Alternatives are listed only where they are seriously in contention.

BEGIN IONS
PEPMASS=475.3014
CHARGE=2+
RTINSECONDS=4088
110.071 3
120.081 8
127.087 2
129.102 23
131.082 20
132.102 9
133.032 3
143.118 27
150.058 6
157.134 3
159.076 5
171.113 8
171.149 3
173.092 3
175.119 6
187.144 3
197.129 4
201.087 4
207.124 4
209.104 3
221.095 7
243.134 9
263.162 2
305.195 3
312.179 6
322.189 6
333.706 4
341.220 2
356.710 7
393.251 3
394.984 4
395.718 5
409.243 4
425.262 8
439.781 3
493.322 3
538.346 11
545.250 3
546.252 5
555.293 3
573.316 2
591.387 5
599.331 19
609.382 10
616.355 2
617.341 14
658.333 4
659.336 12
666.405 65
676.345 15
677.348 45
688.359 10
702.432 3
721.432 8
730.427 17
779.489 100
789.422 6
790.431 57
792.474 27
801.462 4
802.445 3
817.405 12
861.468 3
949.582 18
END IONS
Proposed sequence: GLLGARLLH 85%; else GLIQHLRI 5%; else GLLGALRLH 5%
PTMs: none
Formula: C43H76N14O10
Precursor mass error: +1.4 ppm
Matched intensity: 33%
Cleavages seen: 4 of 8
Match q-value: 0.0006
Taxon: Homo sapiens
Measured neutral mass: 948.588 Da
Residues the ladder does not order: G1-L2, R6-H9
Fragment annotation (best match): 110.071 Imm-H; 143.118 a(2); 171.113 b(2); 305.195 y(5) 2+; 333.706 y(6) 2+; 341.220 b(4); 538.346 y(4); 609.382 y(5); 666.405 y(6); 779.489 y(7)

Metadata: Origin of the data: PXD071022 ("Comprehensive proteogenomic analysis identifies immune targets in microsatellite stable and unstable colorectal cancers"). This one is from Homo sapiens. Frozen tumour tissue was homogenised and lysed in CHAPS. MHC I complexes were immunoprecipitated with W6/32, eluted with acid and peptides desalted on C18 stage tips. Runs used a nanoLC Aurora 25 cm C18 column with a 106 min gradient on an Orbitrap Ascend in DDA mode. Sample details: material: primary tumor tissue (colon); clinical group: gastrointestinal stromal tumor; extract: HLA class I peptides (W6/32 immunoprecipitation). Data were acquired on peptides that had not been treated with a protease. The spectra were recorded on Orbitrap Ascend.